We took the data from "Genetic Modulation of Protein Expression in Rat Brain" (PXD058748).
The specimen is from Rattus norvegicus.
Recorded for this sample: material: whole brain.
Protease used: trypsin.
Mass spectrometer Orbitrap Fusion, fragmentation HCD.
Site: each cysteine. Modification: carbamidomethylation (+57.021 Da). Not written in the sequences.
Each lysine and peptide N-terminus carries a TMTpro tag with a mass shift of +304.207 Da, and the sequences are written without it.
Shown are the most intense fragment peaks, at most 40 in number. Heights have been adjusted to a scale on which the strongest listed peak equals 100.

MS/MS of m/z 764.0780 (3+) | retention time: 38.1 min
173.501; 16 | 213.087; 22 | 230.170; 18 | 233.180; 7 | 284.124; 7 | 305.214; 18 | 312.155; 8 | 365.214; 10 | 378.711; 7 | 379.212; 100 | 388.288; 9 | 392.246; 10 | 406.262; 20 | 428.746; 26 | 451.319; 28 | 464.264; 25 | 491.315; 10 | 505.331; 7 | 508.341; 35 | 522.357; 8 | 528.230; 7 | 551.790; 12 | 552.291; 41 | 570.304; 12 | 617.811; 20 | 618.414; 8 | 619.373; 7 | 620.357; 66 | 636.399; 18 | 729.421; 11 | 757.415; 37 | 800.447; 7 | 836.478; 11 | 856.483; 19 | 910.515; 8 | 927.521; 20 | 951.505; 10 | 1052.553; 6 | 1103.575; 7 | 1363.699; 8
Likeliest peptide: SVEHVAPDVTDAEQGK
How sure: very strong
Competing matches: none close
Elemental formula: C86[13C]14H162N22[15N]4O34; Bonds covered: 13 of 15; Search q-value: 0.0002; From protein: RB1-inducible coiled-coil protein 1 (Rb1cc1, D3ZHK4); Protein positions: 261-276; Neutral mass: 2289.212 Da; Stretches of unproven order: P7-D8, A12-E13
Ion assignments:
173.501; 16 unknown | 213.087; 22 int PD | 230.170; 18 unknown | 233.180; 7 unknown | 284.124; 7 int APD | 305.214; 18 tag ion | 312.155; 8 int PDV | 365.214; 10 unknown | 378.711; 7 unknown | 379.212; 100 b4^2 | 388.288; 9 unknown | 392.246; 10 b1 | 406.262; 20 unknown | 428.746; 26 b5^2 | 451.319; 28 y1 | 464.264; 25 b6^2 | 491.315; 10 b2 | 505.331; 7 unknown | 508.341; 35 y2 | 522.357; 8 unknown | 528.230; 7 int PDVTD | 551.790; 12 unknown | 552.291; 41 unknown | 570.304; 12 b8^2 | 617.811; 20 unknown | 618.414; 8 unknown | 619.373; 7 y3-17 | 620.357; 66 b3 | 636.399; 18 y3 | 729.421; 11 a4 | 757.415; 37 b4 | 800.447; 7 unknown | 836.478; 11 y5 | 856.483; 19 b5 | 910.515; 8 unknown | 927.521; 20 b6 | 951.505; 10 y6 | 1052.553; 6 y7 | 1103.575; 7 unknown | 1363.699; 8 y10